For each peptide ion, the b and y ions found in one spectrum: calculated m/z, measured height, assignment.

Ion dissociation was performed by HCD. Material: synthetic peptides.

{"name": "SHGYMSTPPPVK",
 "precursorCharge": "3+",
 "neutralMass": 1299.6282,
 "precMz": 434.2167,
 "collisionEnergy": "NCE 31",
 "peaks": [[764.303, 30, "b7"], [725.419, 30, "y7"], [663.255, 90, "b6"], [638.387, 50, "y6"], [576.224, 220, "b5"], [537.340, 890, "y5"], [445.183, 400, "b4"], [440.287, 1000, "y4"], [343.234, 330, "y3"], [332.131, 10, "b6++"], [282.120, 260, "b3"], [269.173, 360, "y5++"], [246.181, 40, "y2"], [225.098, 380, "b2"], [220.647, 40, "y4++"], [147.113, 150, "y1"]]}

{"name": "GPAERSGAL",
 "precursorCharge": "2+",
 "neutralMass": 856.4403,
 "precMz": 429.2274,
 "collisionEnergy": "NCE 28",
 "peaks": [[726.353, 240, "b8"], [703.373, 1000, "y7"], [655.316, 80, "b7"], [632.336, 290, "y6"], [598.294, 30, "b6"], [511.262, 40, "b5"], [503.294, 110, "y5"], [400.717, 400, "y8++"], [363.680, 50, "b8++"], [355.161, 20, "b4"], [328.162, 10, "b7++"], [226.119, 70, "b3"], [203.139, 60, "y2"], [155.081, 250, "b2"], [132.102, 150, "y1"]]}

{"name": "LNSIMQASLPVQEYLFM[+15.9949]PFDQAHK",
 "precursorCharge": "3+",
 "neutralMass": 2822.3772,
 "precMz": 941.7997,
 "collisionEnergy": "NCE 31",
 "peaks": [[1865.889, 70, "y15"], [1669.768, 40, "y13"], [1541.709, 70, "y12"], [1412.667, 120, "y11"], [1249.603, 120, "y10"], [1136.519, 250, "y9"], [1055.555, 30, "b10"], [989.990, 40, "y16++"], [989.451, 230, "y8"], [958.503, 80, "b9"], [933.448, 130, "y15++"], [845.419, 40, "b8"], [842.416, 1000, "y7"], [835.388, 50, "y13++"], [771.358, 20, "y12++"], [758.387, 60, "b7"], [745.363, 40, "y6"], [687.349, 30, "b6"], [625.305, 20, "y10++"], [598.294, 100, "y5"], [495.229, 40, "y8++"], [483.267, 220, "y4"], [428.250, 60, "b4"], [421.711, 70, "y7++"], [373.185, 40, "y6++"], [355.209, 110, "y3"], [315.166, 620, "b3"], [284.172, 170, "y2"], [228.134, 520, "b2"], [147.113, 60, "y1"]]}

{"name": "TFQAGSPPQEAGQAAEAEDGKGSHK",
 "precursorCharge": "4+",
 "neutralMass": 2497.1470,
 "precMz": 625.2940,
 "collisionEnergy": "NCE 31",
 "peaks": [[1199.565, 143, "y12"], [1128.528, 143, "y11"], [1057.491, 143, "y10"], [997.464, 71, "y20++"], [953.948, 214, "y19++"], [928.448, 357, "y9"], [905.422, 428, "y18++"], [857.411, 286, "y8"], [856.895, 143, "y17++"], [792.866, 571, "y16++"], [728.345, 571, "y15++"], [692.826, 857, "y14++"], [689.325, 143, "b7"], [664.315, 71, "y13++"], [636.301, 1000, "y19+++"], [613.342, 286, "y6"], [603.950, 71, "y18+++"], [600.286, 428, "y12++"], [592.273, 428, "b6"], [564.768, 214, "y11++"], [529.249, 214, "y10++"], [464.728, 71, "y9++"], [448.219, 143, "b4"], [377.182, 214, "b3"], [371.204, 71, "y3"], [249.123, 357, "b2"], [147.113, 428, "y1"]]}

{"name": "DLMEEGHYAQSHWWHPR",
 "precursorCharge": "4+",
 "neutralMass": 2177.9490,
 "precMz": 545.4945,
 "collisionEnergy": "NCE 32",
 "peaks": [[1204.576, 50, "y9"], [1005.480, 30, "y7"], [918.448, 80, "y6"], [910.406, 180, "y14++"], [845.885, 330, "y13++"], [781.389, 640, "y5"], [752.853, 150, "y11++"], [684.323, 370, "y10++"], [650.953, 1000, "y15+++"], [607.273, 230, "y14+++"], [602.792, 200, "y9++"], [595.310, 530, "y4"], [567.273, 20, "y8++"], [564.259, 160, "y13+++"], [521.245, 180, "y12+++"], [503.244, 60, "y7++"], [502.238, 130, "y11+++"], [459.728, 100, "y6++"], [409.231, 300, "y3"], [391.198, 60, "y5++"], [360.159, 10, "b3"], [272.172, 360, "y2"], [229.118, 440, "b2"], [175.119, 140, "y1"]]}

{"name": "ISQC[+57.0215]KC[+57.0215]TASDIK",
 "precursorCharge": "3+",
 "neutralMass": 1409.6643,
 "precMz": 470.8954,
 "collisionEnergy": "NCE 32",
 "peaks": [[1082.497, 240, "y9"], [922.466, 170, "y8"], [794.371, 270, "y7"], [777.338, 40, "b6"], [649.297, 1000, "y11++"], [634.341, 180, "y6"], [617.308, 30, "b5"], [605.781, 50, "y10++"], [541.752, 240, "y9++"], [533.293, 140, "y5"], [462.256, 190, "y4"], [461.737, 40, "y8++"], [375.224, 60, "y3"], [260.197, 890, "y2"], [201.123, 280, "b2"], [147.113, 620, "y1"]]}

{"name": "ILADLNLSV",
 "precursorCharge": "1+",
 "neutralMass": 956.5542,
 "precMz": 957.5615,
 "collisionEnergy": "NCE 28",
 "peaks": [[840.483, 220, "b8"], [753.451, 820, "b7"], [640.366, 1000, "b6"], [526.324, 310, "b5"], [413.239, 780, "b4"], [298.213, 130, "b3"], [227.175, 270, "b2"]]}

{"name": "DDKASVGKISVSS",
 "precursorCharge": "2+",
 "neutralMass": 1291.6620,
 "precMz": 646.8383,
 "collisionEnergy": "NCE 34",
 "peaks": [[1100.595, 60, "b11"], [1062.615, 20, "y11"], [1001.526, 100, "b10"], [934.520, 280, "y10"], [914.494, 110, "b9"], [863.483, 380, "y9"], [801.410, 140, "b8"], [776.451, 170, "y8"], [677.383, 430, "y7"], [673.315, 90, "b7"], [620.361, 80, "y6"], [616.294, 280, "b6"], [594.317, 130, "b12++"], [589.325, 150, "y12++"], [550.801, 120, "b11++"], [531.811, 320, "y11++"], [517.225, 300, "b5"], [501.267, 220, "b10++"], [492.266, 140, "y5"], [457.751, 90, "b9++"], [430.193, 1000, "b4"], [401.209, 30, "b8++"], [379.182, 70, "y4"], [359.156, 310, "b3"], [292.150, 70, "y3"], [231.061, 170, "b2"], [193.082, 980, "y2"], [106.050, 180, "y1"]]}